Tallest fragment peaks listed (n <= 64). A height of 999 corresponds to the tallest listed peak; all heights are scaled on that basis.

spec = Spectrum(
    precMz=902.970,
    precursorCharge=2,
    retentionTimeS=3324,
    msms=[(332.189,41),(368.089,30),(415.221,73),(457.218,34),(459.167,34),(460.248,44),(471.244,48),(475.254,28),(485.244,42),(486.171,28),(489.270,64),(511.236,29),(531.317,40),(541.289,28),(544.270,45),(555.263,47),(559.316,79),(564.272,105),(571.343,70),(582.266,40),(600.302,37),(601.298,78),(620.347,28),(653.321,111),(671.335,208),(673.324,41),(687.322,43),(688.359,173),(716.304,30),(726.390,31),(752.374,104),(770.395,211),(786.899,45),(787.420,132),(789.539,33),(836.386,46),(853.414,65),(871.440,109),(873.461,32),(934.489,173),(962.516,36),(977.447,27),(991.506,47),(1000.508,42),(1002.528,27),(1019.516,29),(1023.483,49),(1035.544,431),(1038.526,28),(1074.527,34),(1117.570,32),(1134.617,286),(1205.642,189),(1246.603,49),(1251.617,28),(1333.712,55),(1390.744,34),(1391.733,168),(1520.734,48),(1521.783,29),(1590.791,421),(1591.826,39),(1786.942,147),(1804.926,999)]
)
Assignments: y3 (332.19), b4 (415.22), y4 (460.25), int(FVEV) (475.25), y5 (559.32), b6 (600.30), b7-H2O (653.32), b7 (671.34), y6 (688.36), b8-H2O (752.37), b8 (770.40), y15-H2O++ (786.90), y7 (787.42), b9 (871.44), y8 (934.49), b10-H2O (1000.51), y9 (1035.54), b11 (1117.57), y10 (1134.62), y11 (1205.64), b12 (1246.60), y12 (1333.71), y13 (1390.74), y15 (1590.79), prec (1804.93)
First choice: TLAEGQAVTFVEVQGQK (99%)
Modifications: none; Intensity explained: 69%; Bond coverage: 12 of 16

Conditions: The peptides result from digestion with trypsin. The experiment used timsTOF Pro as its mass spectrometer.